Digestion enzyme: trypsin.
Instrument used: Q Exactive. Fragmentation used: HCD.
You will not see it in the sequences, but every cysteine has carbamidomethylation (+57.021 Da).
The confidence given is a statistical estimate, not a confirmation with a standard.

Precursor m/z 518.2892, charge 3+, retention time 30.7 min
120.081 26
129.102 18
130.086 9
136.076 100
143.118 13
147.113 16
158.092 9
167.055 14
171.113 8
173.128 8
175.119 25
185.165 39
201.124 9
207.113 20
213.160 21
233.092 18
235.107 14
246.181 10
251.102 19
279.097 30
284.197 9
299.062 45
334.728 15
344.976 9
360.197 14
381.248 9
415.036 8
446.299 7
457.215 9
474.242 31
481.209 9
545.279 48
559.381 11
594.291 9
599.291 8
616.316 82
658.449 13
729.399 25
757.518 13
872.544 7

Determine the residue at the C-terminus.
That is arginine (R).

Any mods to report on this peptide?
No reportable modification.

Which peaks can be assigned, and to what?
175.119 → y1 +R
360.197 → y3 +GQ
474.242 → y4 +N
545.279 → y5 +A
616.316 → y6 +A
729.399 → y7 +I
213.160 → b2 +LV
284.197 → b3 +A
158.092 → y1-NH3
457.215 → y4-NH3
599.291 → y6-NH3
185.165 → a2
143.118 → internal VA-CO
171.113 → internal VA
207.113 → internal AY-CO
235.107 → internal AY
136.076 → Y immonium

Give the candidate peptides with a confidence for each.
1. LVAYYTLIAANGQR (confidence 0.99)

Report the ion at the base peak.
What appears at m/z 136.076 is Y immonium, namely the immonium ion of tyrosine.